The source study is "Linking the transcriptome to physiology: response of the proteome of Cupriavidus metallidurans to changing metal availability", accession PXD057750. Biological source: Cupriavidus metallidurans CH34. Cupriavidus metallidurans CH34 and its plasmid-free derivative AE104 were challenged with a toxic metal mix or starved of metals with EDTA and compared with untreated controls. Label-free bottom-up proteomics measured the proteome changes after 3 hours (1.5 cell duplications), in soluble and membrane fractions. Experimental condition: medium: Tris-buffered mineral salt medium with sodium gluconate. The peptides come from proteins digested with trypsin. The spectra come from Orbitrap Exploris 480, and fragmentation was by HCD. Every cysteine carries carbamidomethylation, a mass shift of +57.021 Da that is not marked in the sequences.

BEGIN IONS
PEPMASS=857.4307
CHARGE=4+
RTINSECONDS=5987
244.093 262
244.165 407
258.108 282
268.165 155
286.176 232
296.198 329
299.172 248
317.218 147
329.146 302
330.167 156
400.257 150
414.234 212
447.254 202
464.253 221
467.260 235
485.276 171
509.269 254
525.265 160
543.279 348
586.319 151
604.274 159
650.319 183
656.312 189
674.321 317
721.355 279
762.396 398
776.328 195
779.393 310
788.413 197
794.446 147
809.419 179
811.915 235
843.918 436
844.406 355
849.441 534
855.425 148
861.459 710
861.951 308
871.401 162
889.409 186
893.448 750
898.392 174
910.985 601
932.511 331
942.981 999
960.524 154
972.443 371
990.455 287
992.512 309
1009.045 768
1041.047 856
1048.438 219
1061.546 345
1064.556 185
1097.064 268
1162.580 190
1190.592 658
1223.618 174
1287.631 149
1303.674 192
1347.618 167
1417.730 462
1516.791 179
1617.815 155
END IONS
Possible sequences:
1. TIAQEMSQTLDQPVVVENRPGAGGNIAADM(ox)VAK, 0.99
Molecular formula: C143H240N42O51S2
Theoretical neutral mass: 3425.6919 Da
Protein match: Extra-cytoplasmic solute receptor (bug, Q1LAU8)
Protein positions: 74-106
Organism: Cupriavidus metallidurans
Order not shown by the fragments: T1-A3, S7-Q8, D11-Q12, N18-R19, G21-I26, A28-D29, V31-K33
Fragment assignments: y3 = 317.218; y4 = 464.253; y6 = 650.319; y7 = 721.355; y13 = 1190.592; y14 = 1287.631; y16^2 = 779.393; y17^2 = 843.918; y18^2 = 893.448; y19^2 = 942.981; y20^2 = 992.512; y21^2 = 1041.047; y23^2 = 1162.580; b3 = 286.176; b4 = 414.234; b5 = 543.279; b6 = 674.321; b8 = 889.409; b9 = 990.455; y4-CH4SO = 400.257; y6-CH4SO = 586.319; y17-CH4SO^2 = 811.915; y19-CH4SO^2 = 910.985; y20-CH4SO^2 = 960.524; y21-CH4SO^2 = 1009.045; b3-H2O = 268.165; b5-H2O = 525.265; b6-H2O = 656.312; b8-H2O = 871.401; b9-H2O = 972.443; b19-H2O^2 = 1061.546; int. DQ = 244.093; int. QE = 258.108; int. PVV = 296.198; int. NIA = 299.172; int. AQE = 329.146; int. TLD = 330.167